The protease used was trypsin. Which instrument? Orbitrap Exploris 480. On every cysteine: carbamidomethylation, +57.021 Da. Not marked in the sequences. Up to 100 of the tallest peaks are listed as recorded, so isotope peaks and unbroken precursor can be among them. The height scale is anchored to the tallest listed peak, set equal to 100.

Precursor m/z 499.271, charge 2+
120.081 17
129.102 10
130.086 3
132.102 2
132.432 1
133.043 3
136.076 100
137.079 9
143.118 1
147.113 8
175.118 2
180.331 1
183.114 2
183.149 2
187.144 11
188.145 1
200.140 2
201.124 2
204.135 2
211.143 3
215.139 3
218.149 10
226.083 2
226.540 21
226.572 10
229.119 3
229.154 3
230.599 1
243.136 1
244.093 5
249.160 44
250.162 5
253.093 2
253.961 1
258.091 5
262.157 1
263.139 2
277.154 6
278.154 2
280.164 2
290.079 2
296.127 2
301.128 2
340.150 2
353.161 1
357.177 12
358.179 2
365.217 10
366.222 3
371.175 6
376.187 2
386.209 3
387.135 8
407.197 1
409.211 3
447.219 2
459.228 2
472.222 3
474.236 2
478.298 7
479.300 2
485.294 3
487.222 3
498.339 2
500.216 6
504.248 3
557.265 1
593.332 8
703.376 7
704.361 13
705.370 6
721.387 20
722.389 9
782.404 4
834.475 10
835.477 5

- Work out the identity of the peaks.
  y1 147.113, y2 218.149, y3 365.217, y4 478.298, y5 593.332, y6 721.387, y7 834.475, b2 277.154, y1-H2O 129.102, y1-NH3 130.086, y2-H2O 200.140, y2-NH3 201.124, y6-H2O 703.376, y6-NH3 704.361, a2 249.160, internal DL 229.119, internal QD 244.093, internal LQD 357.177, internal DLF 376.187, internal QDLF 504.248, Imm-F 120.081, Imm-Y 136.076, Imm-Y 13C 137.079, a2 13C 250.162, internal LQD 13C 358.179, y3 13C 366.222, y4 13C 479.300, y6-NH3 13C 705.370, y6 13C 722.389, y7 13C 835.477

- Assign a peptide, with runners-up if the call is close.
  YLQDLFAK, 0.99

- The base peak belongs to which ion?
  m/z 136.076 = Imm-Y; the immonium ion of tyrosine.

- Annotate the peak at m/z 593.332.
  m/z 593.332 = y5; the last 5 residues (DLFAK), charge 1+.

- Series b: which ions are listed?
  b2.

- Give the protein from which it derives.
  Glutaredoxin (CBS1_03440, A0ABX5QR89), residues 11 to 18.